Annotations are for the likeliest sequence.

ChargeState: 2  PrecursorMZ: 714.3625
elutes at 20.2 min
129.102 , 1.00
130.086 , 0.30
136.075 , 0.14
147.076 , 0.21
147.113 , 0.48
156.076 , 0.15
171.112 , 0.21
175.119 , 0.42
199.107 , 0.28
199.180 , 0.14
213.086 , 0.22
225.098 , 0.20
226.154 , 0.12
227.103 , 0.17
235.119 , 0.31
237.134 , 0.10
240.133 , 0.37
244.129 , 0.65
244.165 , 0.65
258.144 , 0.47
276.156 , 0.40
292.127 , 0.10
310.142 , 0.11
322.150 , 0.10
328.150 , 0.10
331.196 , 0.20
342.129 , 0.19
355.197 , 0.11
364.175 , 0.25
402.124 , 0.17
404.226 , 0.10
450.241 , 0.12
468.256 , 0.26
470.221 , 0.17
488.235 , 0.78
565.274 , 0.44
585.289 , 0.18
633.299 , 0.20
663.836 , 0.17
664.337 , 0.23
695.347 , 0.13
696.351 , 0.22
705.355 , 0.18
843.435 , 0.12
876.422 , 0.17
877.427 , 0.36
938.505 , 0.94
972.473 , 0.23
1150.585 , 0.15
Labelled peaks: 129.102 y1-H2O | 130.086 y1-NH3 | 147.113 y1 | 171.112 a2 | 199.107 b2 | 226.154 y2-H2O | 244.165 y2 | 310.142 b3-H2O | 322.150 internal HSP | 328.150 b3 | 331.196 y3 | 355.197 internal PEK | 450.241 y4-H2O | 468.256 y4 | 565.274 y5-H2O | 585.289 b5 | 663.836 y11 2+ | 664.337 y11 2+ 13C | 705.355 parent-H2O 2+ | 843.435 y7 | 972.473 y8
Call: TPEKEFIDHSPK, almost certain
Modified residues: none
Elemental formula: C64H98N16O21
Theoretical neutral mass: 1426.7092 Da
Precursor mass error: +0.8 ppm
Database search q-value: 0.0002
Residues whose order the peaks leave open: F6-D8

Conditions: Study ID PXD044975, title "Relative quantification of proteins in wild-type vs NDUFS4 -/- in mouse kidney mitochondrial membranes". The material is from Mus musculus. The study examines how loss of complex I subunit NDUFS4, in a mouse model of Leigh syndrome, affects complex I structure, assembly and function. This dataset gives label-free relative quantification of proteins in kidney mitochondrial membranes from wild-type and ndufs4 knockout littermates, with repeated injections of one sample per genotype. Experimental condition: material: kidney mitochondrial membranes; genotype: wild type; health: healthy; time: age 4-5 weeks. The proteins underwent trypsin digestion. Fragmentation was carried out by HCD, with Q Exactive HF as the instrument.